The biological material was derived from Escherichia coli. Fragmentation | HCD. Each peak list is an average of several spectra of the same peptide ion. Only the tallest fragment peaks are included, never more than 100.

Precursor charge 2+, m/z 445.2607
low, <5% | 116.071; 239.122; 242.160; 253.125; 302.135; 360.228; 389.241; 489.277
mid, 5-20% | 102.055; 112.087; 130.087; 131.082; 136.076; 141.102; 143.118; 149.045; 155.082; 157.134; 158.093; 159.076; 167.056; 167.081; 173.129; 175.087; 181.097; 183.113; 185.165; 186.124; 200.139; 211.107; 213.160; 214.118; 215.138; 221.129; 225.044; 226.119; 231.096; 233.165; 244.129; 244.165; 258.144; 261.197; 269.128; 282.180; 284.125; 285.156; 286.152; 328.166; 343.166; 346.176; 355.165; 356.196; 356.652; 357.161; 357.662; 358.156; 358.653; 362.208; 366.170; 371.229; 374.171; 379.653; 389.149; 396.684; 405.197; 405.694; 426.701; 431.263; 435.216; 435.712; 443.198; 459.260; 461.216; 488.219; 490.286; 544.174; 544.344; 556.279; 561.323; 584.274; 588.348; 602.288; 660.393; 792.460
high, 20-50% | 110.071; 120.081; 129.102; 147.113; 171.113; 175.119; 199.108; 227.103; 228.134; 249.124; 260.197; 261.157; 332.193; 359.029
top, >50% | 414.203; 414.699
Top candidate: PTFLVANK (confidence 0.99)
Intensity explained: 25%
Taxon: Escherichia coli
Order not shown by the fragments: none
Marked peaks:
- imm(F), 120.081
- y1-H2O, 129.102
- y1-NH3, 130.087
- y1, 147.113
- a2, 171.113
- b2-H2O, 181.097
- b2, 199.108
- y2-NH3, 244.129
- y2, 261.157
- VAN internal, 285.156
- b3-H2O, 328.166
- y3, 332.193
- b3, 346.176
- FLV internal, 360.228
- TFL internal, 362.208
- y4, 431.263
- b4, 459.260
- y5, 544.344
- y7, 792.460